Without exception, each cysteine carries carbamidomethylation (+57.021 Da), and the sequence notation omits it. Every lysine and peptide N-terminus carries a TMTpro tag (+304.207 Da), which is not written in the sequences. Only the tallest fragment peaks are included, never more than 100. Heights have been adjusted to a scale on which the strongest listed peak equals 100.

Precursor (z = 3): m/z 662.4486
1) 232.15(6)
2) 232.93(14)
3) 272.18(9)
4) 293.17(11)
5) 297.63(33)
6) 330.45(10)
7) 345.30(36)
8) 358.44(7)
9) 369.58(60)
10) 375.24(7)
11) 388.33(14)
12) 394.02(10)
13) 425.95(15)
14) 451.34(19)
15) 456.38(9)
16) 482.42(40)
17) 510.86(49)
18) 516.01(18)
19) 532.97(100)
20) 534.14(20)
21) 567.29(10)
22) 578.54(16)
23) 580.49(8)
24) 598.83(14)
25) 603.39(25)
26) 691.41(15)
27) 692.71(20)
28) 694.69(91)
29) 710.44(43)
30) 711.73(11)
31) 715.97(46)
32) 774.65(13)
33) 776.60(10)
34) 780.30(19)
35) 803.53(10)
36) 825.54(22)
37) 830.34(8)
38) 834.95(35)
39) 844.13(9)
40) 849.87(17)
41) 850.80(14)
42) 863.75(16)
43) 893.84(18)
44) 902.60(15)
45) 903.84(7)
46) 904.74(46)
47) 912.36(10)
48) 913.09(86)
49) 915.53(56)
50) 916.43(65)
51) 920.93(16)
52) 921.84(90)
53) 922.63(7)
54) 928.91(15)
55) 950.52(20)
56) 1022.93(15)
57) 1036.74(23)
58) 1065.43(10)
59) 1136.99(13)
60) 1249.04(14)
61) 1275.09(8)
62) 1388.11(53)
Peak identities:
451.34 y(1)
711.73 y(3)
921.84 y(5)
1022.93 y(6)
1249.04 y(8)
369.58 b(1)++
425.95 b(2)++
482.42 b(3)++
532.97 b(4)++
1275.09 b(6)
1388.11 b(7)
694.69 b(7)++
580.49 y(2)-H2O
Likeliest peptide: KILTPIIFK
Match probability: 95%
Other contenders: none
Formula: C78[13C]21H168N14[15N]6O20 | Theoretical neutral mass: 1984.3270 Da | Precursor mass error: -1.5 ppm | Protein match: Small ribosomal subunit protein mS22 (MRPS22, P82650) | Location: 203-211 | Species: Homo sapiens | Order not shown by the fragments: P5-I6

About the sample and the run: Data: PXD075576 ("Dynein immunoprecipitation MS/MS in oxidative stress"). Origin (species): Homo sapiens. Cleaved with trypsin. Instrument: Orbitrap Eclipse, HCD. Fragment tolerance: 0.5 m/z.